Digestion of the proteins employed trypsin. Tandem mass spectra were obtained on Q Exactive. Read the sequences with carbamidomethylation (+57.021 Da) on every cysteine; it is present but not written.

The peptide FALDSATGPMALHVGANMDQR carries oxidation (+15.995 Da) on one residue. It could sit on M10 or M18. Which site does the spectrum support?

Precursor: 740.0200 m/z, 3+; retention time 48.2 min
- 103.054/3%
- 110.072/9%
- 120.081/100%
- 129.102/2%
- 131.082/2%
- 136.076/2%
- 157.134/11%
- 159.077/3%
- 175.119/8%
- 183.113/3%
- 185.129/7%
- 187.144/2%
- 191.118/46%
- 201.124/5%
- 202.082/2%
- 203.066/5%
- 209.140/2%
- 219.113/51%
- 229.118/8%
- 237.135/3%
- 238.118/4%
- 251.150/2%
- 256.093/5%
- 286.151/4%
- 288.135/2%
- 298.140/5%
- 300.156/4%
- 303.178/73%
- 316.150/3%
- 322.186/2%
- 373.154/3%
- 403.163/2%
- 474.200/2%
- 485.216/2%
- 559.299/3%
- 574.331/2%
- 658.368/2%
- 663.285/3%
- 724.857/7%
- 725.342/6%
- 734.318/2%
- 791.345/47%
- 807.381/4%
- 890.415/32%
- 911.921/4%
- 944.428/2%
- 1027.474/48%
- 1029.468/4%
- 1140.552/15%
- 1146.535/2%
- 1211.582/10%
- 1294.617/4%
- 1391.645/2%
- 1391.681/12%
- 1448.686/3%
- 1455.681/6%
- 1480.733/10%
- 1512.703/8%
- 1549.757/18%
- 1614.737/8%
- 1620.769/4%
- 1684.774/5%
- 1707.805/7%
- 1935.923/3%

On the basis of y7 at 791.345, y8 at 890.415 and y10 at 1140.552, the site that fits is M10, not M18. The answer is M10, corresponding to FALDSATGPM[Oxidation]ALHVGANMDQR.

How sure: 99%
Ions assigned:
mz,ion
110.072,Imm-H
120.081,Imm-F
131.082,internal SA-CO
157.134,internal AL-CO
159.077,internal SA
175.119,y1
185.129,internal AL
191.118,a2
201.124,internal LD-CO
203.066,internal DS
209.140,internal HV-CO
219.113,b2
229.118,internal LD
237.135,internal HV
251.150,internal LH
286.151,y2-NH3
298.140,internal LDS-H2O
300.156,internal ALD
303.178,y2
316.150,internal LDS
322.186,internal ALH
373.154,internal GPM[Oxidation]A
403.163,internal TGPM[Oxidation]
663.285,y5
734.318,y6
791.345,y7
807.381,y15++
890.415,y8
1027.474,y9
1140.552,y10
1211.582,y11
1391.681,y13-CH4SO
1455.681,y13
1512.703,y14
1549.757,y15-CH4SO
1684.774,y16
1935.923,y19-CH4SO